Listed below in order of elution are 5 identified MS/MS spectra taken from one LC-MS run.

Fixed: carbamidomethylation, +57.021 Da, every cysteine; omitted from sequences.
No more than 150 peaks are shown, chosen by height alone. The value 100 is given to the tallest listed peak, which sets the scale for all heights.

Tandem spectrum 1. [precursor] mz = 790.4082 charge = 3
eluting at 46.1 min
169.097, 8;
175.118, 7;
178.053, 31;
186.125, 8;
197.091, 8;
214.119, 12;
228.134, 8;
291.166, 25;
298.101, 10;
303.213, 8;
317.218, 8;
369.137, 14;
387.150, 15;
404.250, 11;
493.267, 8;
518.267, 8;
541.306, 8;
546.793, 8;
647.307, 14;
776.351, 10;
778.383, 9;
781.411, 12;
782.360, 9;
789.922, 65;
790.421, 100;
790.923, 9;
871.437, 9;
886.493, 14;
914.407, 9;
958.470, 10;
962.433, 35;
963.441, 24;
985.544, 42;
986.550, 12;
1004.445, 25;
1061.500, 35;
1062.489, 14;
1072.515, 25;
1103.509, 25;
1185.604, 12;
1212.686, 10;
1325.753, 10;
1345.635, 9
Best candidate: KTSLNGTLAHCINSGCLHLGSK with an M+1 precursor, 0.85
Explained intensity: 21% | Residues whose order the peaks leave open: K1-A9, G15-L17, G20-K22
Labelled peaks: [(291.166, "y3"), (404.250, "y4"), (541.306, "y5"), (871.437, "y8"), (886.493, "b9"), (958.470, "y9"), (1061.500, "y20-NH3^2"), (1072.515, "y10"), (1185.604, "y11"), (1345.635, "y12")]

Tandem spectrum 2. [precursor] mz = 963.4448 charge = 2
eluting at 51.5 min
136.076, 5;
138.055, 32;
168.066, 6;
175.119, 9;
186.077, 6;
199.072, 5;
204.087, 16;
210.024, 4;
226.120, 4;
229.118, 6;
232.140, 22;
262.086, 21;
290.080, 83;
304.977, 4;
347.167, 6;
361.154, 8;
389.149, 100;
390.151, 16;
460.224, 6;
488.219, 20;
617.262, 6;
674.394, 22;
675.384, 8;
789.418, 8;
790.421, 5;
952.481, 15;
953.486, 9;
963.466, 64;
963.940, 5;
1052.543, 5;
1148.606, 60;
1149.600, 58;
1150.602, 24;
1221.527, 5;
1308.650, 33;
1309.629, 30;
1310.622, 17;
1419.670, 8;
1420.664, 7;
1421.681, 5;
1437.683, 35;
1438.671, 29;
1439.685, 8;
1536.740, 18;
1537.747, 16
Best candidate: CEVVECPVYDSLKNGR with an M+1 precursor, 0.99
Explained intensity: 71% | Residues whose order the peaks leave open: C1-E2, P7-V8, S11-N14
Labelled peaks: [(136.076, "Imm-Y"), (175.119, "y1"), (229.118, "internal EV"), (232.140, "y2"), (262.086, "a2"), (290.080, "b2"), (361.154, "a3"), (389.149, "b3"), (390.151, "b3 iso1"), (460.224, "a4"), (488.219, "b4"), (617.262, "b5"), (674.394, "y6"), (789.418, "y7"), (790.421, "y7 iso1"), (952.481, "y8"), (953.486, "y8 iso1"), (1148.606, "y10"), (1149.600, "y10 iso1"), (1150.602, "y10 iso2"), (1308.650, "y11"), (1419.670, "y12-H2O"), (1420.664, "y12-H2O iso1"), (1437.683, "y12"), (1536.740, "y13"), (1537.747, "y13 iso1")]

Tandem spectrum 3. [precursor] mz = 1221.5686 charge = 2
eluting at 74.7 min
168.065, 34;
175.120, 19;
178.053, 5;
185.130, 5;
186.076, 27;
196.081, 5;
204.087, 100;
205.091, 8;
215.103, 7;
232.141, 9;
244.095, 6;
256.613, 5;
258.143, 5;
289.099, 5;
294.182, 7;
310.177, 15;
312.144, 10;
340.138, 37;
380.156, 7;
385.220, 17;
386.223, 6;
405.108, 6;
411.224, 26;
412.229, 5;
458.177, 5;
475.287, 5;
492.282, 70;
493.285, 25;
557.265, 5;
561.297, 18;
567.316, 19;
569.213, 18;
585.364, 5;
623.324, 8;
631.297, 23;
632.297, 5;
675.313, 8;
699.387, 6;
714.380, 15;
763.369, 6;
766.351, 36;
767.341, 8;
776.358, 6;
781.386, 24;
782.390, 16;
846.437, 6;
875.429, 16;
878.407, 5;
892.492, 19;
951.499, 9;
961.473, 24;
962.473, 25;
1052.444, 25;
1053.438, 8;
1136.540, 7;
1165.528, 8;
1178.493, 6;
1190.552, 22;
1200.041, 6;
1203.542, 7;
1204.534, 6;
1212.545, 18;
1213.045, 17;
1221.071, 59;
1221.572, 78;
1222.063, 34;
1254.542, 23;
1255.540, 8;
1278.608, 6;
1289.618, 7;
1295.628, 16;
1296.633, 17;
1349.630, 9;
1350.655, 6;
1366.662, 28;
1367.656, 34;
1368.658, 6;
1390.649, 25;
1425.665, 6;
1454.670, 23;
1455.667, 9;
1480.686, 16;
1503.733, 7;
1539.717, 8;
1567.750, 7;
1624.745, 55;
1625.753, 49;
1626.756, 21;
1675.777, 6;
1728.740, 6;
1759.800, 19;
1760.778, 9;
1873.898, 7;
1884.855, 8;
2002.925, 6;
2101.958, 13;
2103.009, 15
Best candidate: RIDNTVFDGCSTCSIFGVTYK with an M+2 precursor, 0.90
Explained intensity: 16% | Residues whose order the peaks leave open: R1-D3, N4-V6, G9-I15, G17-V18, Y20-K21
Labelled peaks: [(310.177, "y2"), (385.220, "b3"), (386.223, "b3 iso1"), (411.224, "y3"), (412.229, "y3 iso1"), (492.282, "y4-H2O"), (493.285, "y4-H2O iso1"), (567.316, "y5"), (699.387, "b6"), (714.380, "y6"), (846.437, "b7"), (961.473, "b8"), (962.473, "b8 iso1")]

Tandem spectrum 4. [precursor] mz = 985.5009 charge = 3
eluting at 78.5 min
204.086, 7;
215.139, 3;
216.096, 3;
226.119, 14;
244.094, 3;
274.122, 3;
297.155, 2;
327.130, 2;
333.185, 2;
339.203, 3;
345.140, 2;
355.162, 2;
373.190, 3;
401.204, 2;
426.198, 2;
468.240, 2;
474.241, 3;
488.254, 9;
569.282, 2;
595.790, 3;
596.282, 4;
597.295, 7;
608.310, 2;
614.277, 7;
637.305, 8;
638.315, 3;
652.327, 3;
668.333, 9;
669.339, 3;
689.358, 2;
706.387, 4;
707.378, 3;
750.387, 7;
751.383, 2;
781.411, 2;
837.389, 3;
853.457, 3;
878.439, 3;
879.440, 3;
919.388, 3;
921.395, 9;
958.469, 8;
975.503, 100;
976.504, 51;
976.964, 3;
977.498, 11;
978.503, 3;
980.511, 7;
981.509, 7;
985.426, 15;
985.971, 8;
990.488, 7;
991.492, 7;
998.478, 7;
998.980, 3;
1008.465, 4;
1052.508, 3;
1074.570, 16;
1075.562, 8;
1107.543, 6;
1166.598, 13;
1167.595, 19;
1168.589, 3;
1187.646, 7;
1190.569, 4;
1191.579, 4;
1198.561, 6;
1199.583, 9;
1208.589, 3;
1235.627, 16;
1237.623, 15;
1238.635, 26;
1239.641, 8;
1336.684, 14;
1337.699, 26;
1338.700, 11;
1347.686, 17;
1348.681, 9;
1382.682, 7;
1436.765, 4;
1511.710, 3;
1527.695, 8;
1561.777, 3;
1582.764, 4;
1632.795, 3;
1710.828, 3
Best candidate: TAGKYSVGDEVTIADVCLVPQLYNANR with an M+1 precursor, 0.99
Explained intensity: 47% | Residues whose order the peaks leave open: T1-S6, G8-E10, D15-V16, N24-R27
Labelled peaks: [(215.139, "internal TI"), (226.119, "internal PQ"), (274.122, "internal CL"), (339.203, "internal PQL"), (373.190, "internal VCL"), (401.204, "internal TIAD"), (474.241, "y4"), (488.254, "y8^2"), (595.790, "b12-H2O^2"), (596.282, "b12-NH3^2"), (608.310, "b6"), (637.305, "y5"), (638.315, "y5 iso1"), (652.327, "b13-H2O^2"), (689.358, "b7-H2O"), (707.378, "b7"), (750.387, "y6"), (878.439, "y7"), (879.440, "y7 iso1"), (958.469, "y8-NH3"), (975.503, "y8"), (976.504, "y8 iso1"), (1008.465, "b10"), (1074.570, "y9"), (1107.543, "b11"), (1187.646, "y10"), (1190.569, "b12-H2O"), (1191.579, "b12-H2O iso1"), (1208.589, "b12"), (1347.686, "y11"), (1348.681, "y11 iso1"), (1382.682, "y25-NH3^2"), (1561.777, "y13"), (1632.795, "y14")]

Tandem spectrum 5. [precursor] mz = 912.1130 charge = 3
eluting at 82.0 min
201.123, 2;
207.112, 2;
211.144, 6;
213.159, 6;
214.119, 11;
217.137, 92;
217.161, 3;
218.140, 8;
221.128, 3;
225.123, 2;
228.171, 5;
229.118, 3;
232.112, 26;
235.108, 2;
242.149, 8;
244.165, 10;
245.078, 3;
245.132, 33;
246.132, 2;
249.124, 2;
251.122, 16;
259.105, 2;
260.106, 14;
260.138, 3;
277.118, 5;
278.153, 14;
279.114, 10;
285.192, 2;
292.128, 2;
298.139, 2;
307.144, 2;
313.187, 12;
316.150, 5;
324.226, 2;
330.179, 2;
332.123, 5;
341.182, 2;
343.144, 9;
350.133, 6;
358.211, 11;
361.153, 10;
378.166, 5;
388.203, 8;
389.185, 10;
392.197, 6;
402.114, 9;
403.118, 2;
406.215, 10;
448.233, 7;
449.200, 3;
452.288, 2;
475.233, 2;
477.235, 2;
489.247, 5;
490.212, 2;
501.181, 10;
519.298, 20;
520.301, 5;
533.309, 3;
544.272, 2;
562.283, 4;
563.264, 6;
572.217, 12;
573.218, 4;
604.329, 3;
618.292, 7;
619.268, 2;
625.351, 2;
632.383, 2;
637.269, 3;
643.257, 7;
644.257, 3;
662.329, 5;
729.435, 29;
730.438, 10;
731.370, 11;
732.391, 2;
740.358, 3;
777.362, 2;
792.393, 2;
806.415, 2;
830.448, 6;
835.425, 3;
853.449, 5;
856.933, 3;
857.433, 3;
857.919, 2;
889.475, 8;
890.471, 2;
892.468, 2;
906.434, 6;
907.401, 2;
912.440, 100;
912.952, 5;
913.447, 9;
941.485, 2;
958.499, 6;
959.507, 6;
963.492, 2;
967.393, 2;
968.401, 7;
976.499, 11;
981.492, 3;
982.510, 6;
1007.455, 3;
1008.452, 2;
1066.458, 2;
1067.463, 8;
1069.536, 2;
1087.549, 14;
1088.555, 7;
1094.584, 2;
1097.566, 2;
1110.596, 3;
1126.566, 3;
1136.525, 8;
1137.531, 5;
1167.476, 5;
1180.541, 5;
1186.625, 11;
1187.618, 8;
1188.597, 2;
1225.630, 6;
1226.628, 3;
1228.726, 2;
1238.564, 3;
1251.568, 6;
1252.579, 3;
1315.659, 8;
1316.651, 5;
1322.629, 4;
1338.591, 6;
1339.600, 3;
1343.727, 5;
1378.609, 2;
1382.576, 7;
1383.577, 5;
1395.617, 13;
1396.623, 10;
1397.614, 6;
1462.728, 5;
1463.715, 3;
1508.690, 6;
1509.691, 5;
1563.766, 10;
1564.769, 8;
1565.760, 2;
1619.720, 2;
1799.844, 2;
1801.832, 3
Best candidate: MILDSFVKYQLGSDCSCPILQMK with an M+1 precursor, 0.99
Explained intensity: 39% | Residues whose order the peaks leave open: M1-I2, D4-S5, F6-V7, M22-K23
Labelled peaks: [(217.137, "a2"), (218.140, "a2 iso1"), (245.132, "b2"), (278.153, "y2"), (298.139, "internal LDS-H2O"), (316.150, "internal LDS"), (332.123, "internal DSF-H2O"), (350.133, "internal DSF"), (358.211, "b3"), (388.203, "y3-H2O"), (389.185, "y3-NH3"), (406.215, "y3"), (452.288, "internal PILQ"), (519.298, "y4"), (520.301, "y4 iso1"), (533.309, "internal KYQL"), (632.383, "y5"), (729.435, "y6"), (730.438, "y6 iso1"), (806.415, "b7"), (889.475, "y7"), (890.471, "y7 iso1"), (958.499, "y8-H2O"), (959.507, "y8-H2O iso1"), (976.499, "y8"), (1087.549, "y18^2"), (1097.566, "b9"), (1136.525, "y9"), (1137.531, "y9 iso1"), (1225.630, "b10"), (1226.628, "b10 iso1"), (1251.568, "y10"), (1252.579, "y10 iso1"), (1338.591, "y11"), (1339.600, "y11 iso1"), (1378.609, "y12-NH3"), (1395.617, "y12"), (1396.623, "y12 iso1"), (1508.690, "y13"), (1509.691, "y13 iso1"), (1619.720, "y14-NH3"), (1799.844, "y15")]

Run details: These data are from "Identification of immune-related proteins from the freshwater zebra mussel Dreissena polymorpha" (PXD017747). Taxonomy: Dreissena polymorpha. Digestion enzyme: trypsin. Spectra from Q Exactive HF.